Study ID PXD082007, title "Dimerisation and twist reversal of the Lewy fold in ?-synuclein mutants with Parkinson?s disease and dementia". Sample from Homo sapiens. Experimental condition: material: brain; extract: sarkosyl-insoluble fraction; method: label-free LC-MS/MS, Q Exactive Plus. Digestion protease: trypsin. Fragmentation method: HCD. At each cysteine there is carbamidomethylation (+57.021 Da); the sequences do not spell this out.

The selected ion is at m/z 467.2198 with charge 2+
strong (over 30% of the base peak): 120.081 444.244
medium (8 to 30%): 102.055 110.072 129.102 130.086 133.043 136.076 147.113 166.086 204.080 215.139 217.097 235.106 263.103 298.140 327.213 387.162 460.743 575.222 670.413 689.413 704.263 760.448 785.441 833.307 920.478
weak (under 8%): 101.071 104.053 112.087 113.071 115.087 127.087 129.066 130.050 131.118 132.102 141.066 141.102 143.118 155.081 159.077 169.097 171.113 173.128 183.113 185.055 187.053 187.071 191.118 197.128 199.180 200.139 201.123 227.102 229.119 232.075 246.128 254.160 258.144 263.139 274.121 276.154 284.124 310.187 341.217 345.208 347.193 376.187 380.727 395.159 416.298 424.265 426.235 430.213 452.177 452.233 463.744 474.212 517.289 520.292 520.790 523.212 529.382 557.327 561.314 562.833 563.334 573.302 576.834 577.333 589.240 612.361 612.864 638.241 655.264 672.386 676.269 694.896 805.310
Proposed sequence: EGPEGANLF
ID confidence: 0.50
What each peak is: 102.055 -> a1; 120.081 -> Imm-F; 159.077 -> a2; 166.086 -> y1; 187.071 -> b2; 284.124 -> b3; 376.187 -> y3-NH3; 395.159 -> b4-H2O; 452.177 -> b5-H2O; 523.212 -> b6-H2O; 638.241 -> b7-NH3; 655.264 -> b7